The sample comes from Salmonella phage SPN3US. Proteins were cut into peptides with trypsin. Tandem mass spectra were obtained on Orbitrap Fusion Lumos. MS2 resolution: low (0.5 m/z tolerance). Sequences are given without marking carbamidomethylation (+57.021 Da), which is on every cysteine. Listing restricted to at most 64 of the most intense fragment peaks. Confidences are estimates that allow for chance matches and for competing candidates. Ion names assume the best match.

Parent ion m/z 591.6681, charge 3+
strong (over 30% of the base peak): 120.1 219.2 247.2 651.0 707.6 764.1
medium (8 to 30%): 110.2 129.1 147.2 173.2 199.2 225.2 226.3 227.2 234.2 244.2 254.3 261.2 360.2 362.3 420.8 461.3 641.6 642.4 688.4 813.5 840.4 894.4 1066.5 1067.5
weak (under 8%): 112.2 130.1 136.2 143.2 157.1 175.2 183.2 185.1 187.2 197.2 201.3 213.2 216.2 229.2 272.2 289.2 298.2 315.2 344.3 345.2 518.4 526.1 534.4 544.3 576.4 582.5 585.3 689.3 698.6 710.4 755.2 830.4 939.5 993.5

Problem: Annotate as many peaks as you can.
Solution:
| m/z | ion |
|---|---|
| 147.2 | y1 |
| 234.2 | y2 |
| 362.3 | y3 |
| 461.3 | y4 |
| 576.4 | y5 |
| 651.0 | y12^2 |
| 707.6 | y13^2 |
| 764.1 | y14^2 |
| 813.5 | y15^2 |
| 247.2 | b2 |
| 360.2 | b3 |
| 129.1 | y1-H2O |
| 216.2 | y2-H2O |
| 344.3 | y3-H2O |
| 345.2 | y3-NH3 |
| 229.2 | b2-H2O |
| 219.2 | a2 |
| 120.1 | immonium F |

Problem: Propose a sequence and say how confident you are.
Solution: FVIIPGRDTVVDVQSK
Confidence in the match: almost certain, 99%

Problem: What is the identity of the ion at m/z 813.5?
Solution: m/z 813.5 is labelled y15^2, which refers to the last 15 residues (VIIPGRDTVVDVQSK), charge 2+.

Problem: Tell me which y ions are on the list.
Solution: y1, y2, y3, y4, y5, y12, y13, y14 and y15.